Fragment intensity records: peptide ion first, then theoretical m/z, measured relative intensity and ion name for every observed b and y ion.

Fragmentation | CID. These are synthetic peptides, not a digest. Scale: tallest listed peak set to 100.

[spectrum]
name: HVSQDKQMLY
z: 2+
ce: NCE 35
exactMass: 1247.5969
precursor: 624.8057
│ m/e │ intensity │ ion │
│ 237.1346 │ 23 │ b(2) │
│ 295.1652 │ 5 │ y(2) │
│ 324.1666 │ 3 │ b(3) │
│ 348.1772 │ 1 │ b(6)^2 │
│ 412.2065 │ 4 │ b(7)^2 │
│ 426.2057 │ 2 │ y(3) │
│ 452.2252 │ 5 │ b(4) │
│ 477.7267 │ 14 │ b(8)^2 │
│ 534.2687 │ 100 │ b(9)^2 │
│ 554.2643 │ 2 │ y(4) │
│ 567.2521 │ 16 │ b(5) │
│ 682.3593 │ 5 │ y(5) │
│ 695.3471 │ 9 │ b(6) │
│ 797.3862 │ 3 │ y(6) │
│ 823.4057 │ 6 │ b(7) │
│ 925.4448 │ 2 │ y(7) │
│ 954.4462 │ 12 │ b(8) │
│ 1012.4768 │ 42 │ y(8) │
│ 1067.5303 │ 3 │ b(9) │
│ 1111.5452 │ 5 │ y(9) │

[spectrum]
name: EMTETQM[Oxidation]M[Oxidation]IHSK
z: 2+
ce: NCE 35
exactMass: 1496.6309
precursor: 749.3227
│ m/e │ intensity │ ion │
│ 234.1448 │ 18 │ y(2) │
│ 371.2037 │ 41 │ y(3) │
│ 484.2878 │ 18 │ y(4) │
│ 491.1806 │ 5 │ b(4) │
│ 504.2361 │ 18 │ y(8)^2 │
│ 568.7574 │ 14 │ y(9)^2 │
│ 592.2283 │ 14 │ b(5) │
│ 619.2812 │ 100 │ y(10)^2 │
│ 631.3232 │ 18 │ y(5) │
│ 632.7540 │ 9 │ b(10)^2 │
│ 676.2700 │ 27 │ b(11)^2 │
│ 684.8015 │ 14 │ y(11)^2 │
│ 720.2869 │ 9 │ b(6) │
│ 778.3586 │ 36 │ y(6) │
│ 867.3223 │ 9 │ b(7) │
│ 906.4172 │ 27 │ y(7) │
│ 1007.4648 │ 55 │ y(8) │
│ 1127.4418 │ 23 │ b(9) │
│ 1136.5074 │ 18 │ y(9) │
│ 1237.5552 │ 9 │ y(10) │
│ 1264.5006 │ 32 │ b(10) │
│ 1351.5327 │ 9 │ b(11) │

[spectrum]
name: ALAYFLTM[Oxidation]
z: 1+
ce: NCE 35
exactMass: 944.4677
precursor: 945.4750
│ m/e │ intensity │ ion │
│ 267.1009 │ 4 │ y(2) │
│ 380.1850 │ 12 │ y(3) │
│ 419.2289 │ 3 │ b(4) │
│ 527.2534 │ 32 │ y(4) │
│ 566.2973 │ 48 │ b(5) │
│ 679.3813 │ 100 │ b(6) │
│ 690.3167 │ 38 │ y(5) │
│ 761.3538 │ 26 │ y(6) │
│ 780.4291 │ 64 │ b(7) │

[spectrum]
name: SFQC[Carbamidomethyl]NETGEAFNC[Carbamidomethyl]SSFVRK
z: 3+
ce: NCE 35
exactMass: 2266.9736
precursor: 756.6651
│ m/e │ intensity │ ion │
│ 235.1077 │ 3 │ b(2) │
│ 363.1663 │ 3 │ b(3) │
│ 402.2823 │ 2 │ y(3) │
│ 442.2263 │ 2 │ y(7)^2 │
│ 499.2478 │ 5 │ y(8)^2 │
│ 523.1970 │ 3 │ b(4) │
│ 549.3508 │ 2 │ y(4) │
│ 572.7820 │ 4 │ y(9)^2 │
│ 608.3006 │ 12 │ y(10)^2 │
│ 636.3828 │ 3 │ y(5) │
│ 637.2399 │ 3 │ b(5) │
│ 672.8219 │ 54 │ y(11)^2 │
│ 701.3326 │ 20 │ y(12)^2 │
│ 723.4148 │ 8 │ y(6) │
│ 766.2825 │ 2 │ b(6) │
│ 816.3777 │ 15 │ y(14)^2 │
│ 867.3301 │ 3 │ b(7) │
│ 873.3992 │ 32 │ y(15)^2 │
│ 883.4454 │ 4 │ y(7) │
│ 924.3516 │ 2 │ b(8) │
│ 953.4146 │ 100 │ y(16)^2 │
│ 997.4884 │ 4 │ y(8) │
│ 1017.4438 │ 85 │ y(17)^2 │
│ 1053.3942 │ 1 │ b(9) │
│ 1061.4413 │ 2 │ b(18)^2 │
│ 1090.9780 │ 1 │ y(18)^2 │
│ 1144.5568 │ 1 │ y(9) │

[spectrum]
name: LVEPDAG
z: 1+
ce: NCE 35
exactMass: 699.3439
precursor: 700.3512
│ m/e │ intensity │ ion │
│ 213.1598 │ 8 │ b(2) │
│ 262.1034 │ 3 │ y(3) │
│ 342.2024 │ 4 │ b(3) │
│ 359.1561 │ 100 │ y(4) │
│ 488.1987 │ 33 │ y(5) │
│ 554.2820 │ 7 │ b(5) │
│ 625.3192 │ 60 │ b(6) │

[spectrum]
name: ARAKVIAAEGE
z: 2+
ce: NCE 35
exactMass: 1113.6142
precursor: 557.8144
│ m/e │ intensity │ ion │
│ 205.0819 │ 15 │ y(2) │
│ 228.1455 │ 4 │ b(2) │
│ 299.1826 │ 4 │ b(3) │
│ 320.2187 │ 3 │ b(6)^2 │
│ 334.1245 │ 14 │ y(3) │
│ 355.7372 │ 8 │ b(7)^2 │
│ 391.2558 │ 14 │ b(8)^2 │
│ 405.1616 │ 18 │ y(4) │
│ 427.2776 │ 20 │ b(4) │
│ 444.2453 │ 3 │ y(9)^2 │
│ 455.7771 │ 100 │ b(9)^2 │
│ 476.1987 │ 35 │ y(5) │
│ 484.2878 │ 50 │ b(10)^2 │
│ 522.2958 │ 6 │ y(10)^2 │
│ 526.3460 │ 54 │ b(5) │
│ 589.2828 │ 15 │ y(6) │
│ 639.4301 │ 78 │ b(6) │
│ 688.3512 │ 4 │ y(7) │
│ 710.4672 │ 76 │ b(7) │
│ 781.5043 │ 88 │ b(8) │
│ 816.4462 │ 1 │ y(8) │
│ 887.4833 │ 8 │ y(9) │
│ 910.5469 │ 22 │ b(9) │
│ 967.5684 │ 6 │ b(10) │

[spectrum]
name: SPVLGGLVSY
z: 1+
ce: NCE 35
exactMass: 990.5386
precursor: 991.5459
│ m/e │ intensity │ ion │
│ 397.2445 │ 2 │ b(4) │
│ 454.2660 │ 3 │ b(5) │
│ 511.2875 │ 4 │ b(6) │
│ 595.3086 │ 4 │ y(6) │
│ 624.3715 │ 38 │ b(7) │
│ 708.3926 │ 11 │ y(7) │
│ 723.4399 │ 100 │ b(8) │
│ 807.4611 │ 2 │ y(8) │
│ 810.4720 │ 29 │ b(9) │
│ 904.5139 │ 1 │ y(9) │

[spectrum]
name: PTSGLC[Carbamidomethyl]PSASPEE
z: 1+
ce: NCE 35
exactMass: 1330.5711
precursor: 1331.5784
│ m/e │ intensity │ ion │
│ 374.1558 │ 3 │ y(3) │
│ 456.2453 │ 4 │ b(5) │
│ 461.1878 │ 3 │ y(4) │
│ 616.2759 │ 17 │ b(6) │
│ 619.2570 │ 2 │ y(6) │
│ 713.3287 │ 3 │ b(7) │
│ 716.3098 │ 88 │ y(7) │
│ 800.3607 │ 9 │ b(8) │
│ 871.3978 │ 39 │ b(9) │
│ 876.3404 │ 44 │ y(8) │
│ 958.4299 │ 100 │ b(10) │
│ 989.4244 │ 1 │ y(9) │
│ 1046.4459 │ 9 │ y(10) │
│ 1055.4827 │ 3 │ b(11) │
│ 1133.4779 │ 19 │ y(11) │
│ 1184.5253 │ 44 │ b(12) │
│ 1234.5256 │ 3 │ y(12) │

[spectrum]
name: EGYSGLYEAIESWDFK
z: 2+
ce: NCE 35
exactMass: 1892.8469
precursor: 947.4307
│ m/e │ intensity │ ion │
│ 294.1812 │ 9 │ y(2) │
│ 350.1347 │ 1 │ b(3) │
│ 409.2082 │ 15 │ y(3) │
│ 437.1667 │ 2 │ b(4) │
│ 494.1881 │ 1 │ b(5) │
│ 562.7666 │ 5 │ y(9)^2 │
│ 595.2875 │ 24 │ y(4) │
│ 607.2722 │ 11 │ b(6) │
│ 682.3195 │ 64 │ y(5) │
│ 729.3510 │ 1 │ y(12)^2 │
│ 770.3356 │ 13 │ b(7) │
│ 811.3621 │ 100 │ y(6) │
│ 854.3987 │ 13 │ y(14)^2 │
│ 882.9094 │ 14 │ y(15)^2 │
│ 899.3781 │ 18 │ b(8) │
│ 924.4462 │ 55 │ y(7) │
│ 970.4153 │ 16 │ b(9) │
│ 995.4833 │ 72 │ y(8) │
│ 1083.4993 │ 35 │ b(10) │
│ 1124.5259 │ 68 │ y(9) │
│ 1212.5419 │ 26 │ b(11) │
│ 1287.5892 │ 94 │ y(10) │
│ 1299.5740 │ 9 │ b(12) │
│ 1400.6732 │ 12 │ y(11) │
│ 1457.6947 │ 19 │ y(12) │
│ 1485.6532 │ 5 │ b(13) │
│ 1544.7268 │ 14 │ y(13) │
│ 1600.6802 │ 11 │ b(14) │
│ 1747.7487 │ 4 │ b(15) │

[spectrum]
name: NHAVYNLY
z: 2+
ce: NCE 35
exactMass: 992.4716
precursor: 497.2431
│ m/e │ intensity │ ion │
│ 182.0812 │ 35 │ y(1) │
│ 295.1652 │ 8 │ y(2) │
│ 350.1641 │ 2 │ b(6)^2 │
│ 406.7061 │ 47 │ b(7)^2 │
│ 409.2082 │ 3 │ y(3) │
│ 422.2146 │ 14 │ b(4) │
│ 440.2216 │ 1 │ y(7)^2 │
│ 572.2715 │ 6 │ y(4) │
│ 585.2780 │ 5 │ b(5) │
│ 699.3209 │ 19 │ b(6) │
│ 812.4050 │ 100 │ b(7) │